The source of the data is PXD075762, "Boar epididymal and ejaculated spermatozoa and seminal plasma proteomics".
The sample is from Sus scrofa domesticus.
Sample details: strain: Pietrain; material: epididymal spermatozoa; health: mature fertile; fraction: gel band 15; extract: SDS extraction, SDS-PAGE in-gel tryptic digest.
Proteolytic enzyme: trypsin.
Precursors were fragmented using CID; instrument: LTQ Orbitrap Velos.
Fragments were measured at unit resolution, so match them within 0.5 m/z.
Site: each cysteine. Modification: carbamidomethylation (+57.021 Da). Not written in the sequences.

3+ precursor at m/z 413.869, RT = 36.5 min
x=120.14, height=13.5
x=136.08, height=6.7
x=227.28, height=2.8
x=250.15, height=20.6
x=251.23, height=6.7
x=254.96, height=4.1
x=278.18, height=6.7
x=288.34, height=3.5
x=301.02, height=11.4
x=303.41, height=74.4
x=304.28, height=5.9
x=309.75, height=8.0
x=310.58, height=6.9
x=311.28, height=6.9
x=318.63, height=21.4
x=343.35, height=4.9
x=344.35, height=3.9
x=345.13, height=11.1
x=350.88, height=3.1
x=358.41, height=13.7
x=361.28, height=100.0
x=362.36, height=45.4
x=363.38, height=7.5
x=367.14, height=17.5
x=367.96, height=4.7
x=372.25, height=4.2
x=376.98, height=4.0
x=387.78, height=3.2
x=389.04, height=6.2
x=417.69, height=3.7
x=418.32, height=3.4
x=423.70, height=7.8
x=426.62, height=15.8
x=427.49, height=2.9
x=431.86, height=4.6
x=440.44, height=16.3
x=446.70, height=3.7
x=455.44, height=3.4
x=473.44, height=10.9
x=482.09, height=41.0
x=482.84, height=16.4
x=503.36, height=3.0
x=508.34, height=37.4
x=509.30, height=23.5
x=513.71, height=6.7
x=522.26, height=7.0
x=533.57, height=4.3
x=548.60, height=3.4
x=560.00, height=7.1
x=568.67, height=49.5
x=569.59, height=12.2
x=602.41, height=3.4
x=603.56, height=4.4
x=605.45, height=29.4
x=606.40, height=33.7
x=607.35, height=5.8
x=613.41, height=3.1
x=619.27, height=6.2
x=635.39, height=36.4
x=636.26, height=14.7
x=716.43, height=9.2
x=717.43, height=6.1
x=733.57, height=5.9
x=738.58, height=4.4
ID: NYKNDPFWR, probability 99%
Elemental formula: C58H78N16O15
Monoisotopic mass: 1238.5833 Da
Share of listed intensity explained: 50%
Bond coverage: 4 of 8
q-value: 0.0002
Organism: Sus scrofa
Precursor neutral mass: 1238.585 Da
Interpreted peaks: imm. F (120.14); imm. Y (136.08); a2 (250.15); b2 (278.18); y4^2 (303.41); b5^2 (318.63); y2 (361.28); b6^2 (367.14); b7^2 (440.44); y7^2 (482.09); y3 (508.34); y4 (605.45); b5 (635.39); b5 isotope (636.26)